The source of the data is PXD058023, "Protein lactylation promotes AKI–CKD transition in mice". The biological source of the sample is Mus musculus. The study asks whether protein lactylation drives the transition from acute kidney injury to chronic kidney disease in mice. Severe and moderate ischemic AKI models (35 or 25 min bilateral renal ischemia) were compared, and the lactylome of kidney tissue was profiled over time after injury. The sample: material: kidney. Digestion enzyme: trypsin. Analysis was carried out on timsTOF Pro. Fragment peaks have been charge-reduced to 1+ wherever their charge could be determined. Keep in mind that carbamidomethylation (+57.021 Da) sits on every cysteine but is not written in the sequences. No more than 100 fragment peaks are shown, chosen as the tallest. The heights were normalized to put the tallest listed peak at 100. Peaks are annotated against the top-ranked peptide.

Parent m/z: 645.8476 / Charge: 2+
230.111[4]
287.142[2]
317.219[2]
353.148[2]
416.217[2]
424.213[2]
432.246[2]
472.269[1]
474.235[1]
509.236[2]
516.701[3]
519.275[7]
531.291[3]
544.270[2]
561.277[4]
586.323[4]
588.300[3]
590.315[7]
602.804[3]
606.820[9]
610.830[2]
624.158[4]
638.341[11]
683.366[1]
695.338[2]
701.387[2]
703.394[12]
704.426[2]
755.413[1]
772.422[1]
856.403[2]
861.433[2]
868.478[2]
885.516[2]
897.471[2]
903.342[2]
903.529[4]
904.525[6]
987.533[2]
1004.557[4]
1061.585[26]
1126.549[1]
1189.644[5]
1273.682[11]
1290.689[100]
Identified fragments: b2 (230.111), y6-NH3++ (287.142), y3 (317.219), y4 (432.246), y5 (519.275), y10++ (531.291), y11-H2O++ (586.323), b5 (588.300), y6 (590.315), b6-H2O (683.366), b6 (701.387), y7 (703.394), b7 (772.422), y8-H2O (885.516), y8 (903.529), y9-NH3 (987.533), y9 (1004.557), y10 (1061.585), y11 (1189.644), prec (1290.689)
Peptide call: TQGTK(lac)IASDGLK, strong
PTMs: lactylation on K5 | Monoisotopic mass: 1289.6827 Da | Share of listed intensity explained: 71% | Cleavages seen: 9 of 11 | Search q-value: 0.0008 | Measured neutral mass: 1289.681 Da